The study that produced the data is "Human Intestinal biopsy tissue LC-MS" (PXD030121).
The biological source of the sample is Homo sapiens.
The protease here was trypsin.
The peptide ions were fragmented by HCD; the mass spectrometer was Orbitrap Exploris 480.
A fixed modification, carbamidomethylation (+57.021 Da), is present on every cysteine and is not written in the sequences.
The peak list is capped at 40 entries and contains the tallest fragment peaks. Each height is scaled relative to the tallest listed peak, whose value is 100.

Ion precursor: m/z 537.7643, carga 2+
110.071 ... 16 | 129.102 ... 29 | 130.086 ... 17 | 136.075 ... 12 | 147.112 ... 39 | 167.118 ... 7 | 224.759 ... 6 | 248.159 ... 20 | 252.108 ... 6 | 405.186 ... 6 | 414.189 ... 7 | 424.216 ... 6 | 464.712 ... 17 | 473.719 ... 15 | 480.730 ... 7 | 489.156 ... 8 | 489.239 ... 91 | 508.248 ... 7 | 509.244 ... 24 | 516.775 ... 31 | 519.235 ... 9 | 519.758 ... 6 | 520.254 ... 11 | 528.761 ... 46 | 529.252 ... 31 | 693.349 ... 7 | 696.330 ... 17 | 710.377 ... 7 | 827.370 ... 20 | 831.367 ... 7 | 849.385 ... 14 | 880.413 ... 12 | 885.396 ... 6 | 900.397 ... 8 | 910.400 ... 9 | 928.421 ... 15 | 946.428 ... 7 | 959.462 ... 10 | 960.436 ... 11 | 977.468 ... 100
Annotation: 977.468 y8; 489.239 y8++; 528.761 p-H2O++; 147.112 y1; 529.252 p-NH3++; 129.102 y1-H2O; 827.370 b7; 248.159 y2; 130.086 y1-NH3; 696.330 b6; 464.712 b8++; 928.421 b8; 880.413 y7; 960.436 y8-NH3; 959.462 y8-H2O; 910.400 b8-H2O; 480.730 y8-NH3++; 508.248 y4; 414.189 b7++; 167.118 a2; 405.186 b7-H2O++
Peptide matches:
* PPSREEMTK | almost certain, 99%
Modifications: none
Mass error: -3.3 ppm
Matched intensity: 71%
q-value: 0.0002
Measured neutral mass: 1073.514 Da
Peptide ends: one end was not made by the enzyme
Residues whose order the peaks leave open: S3-E5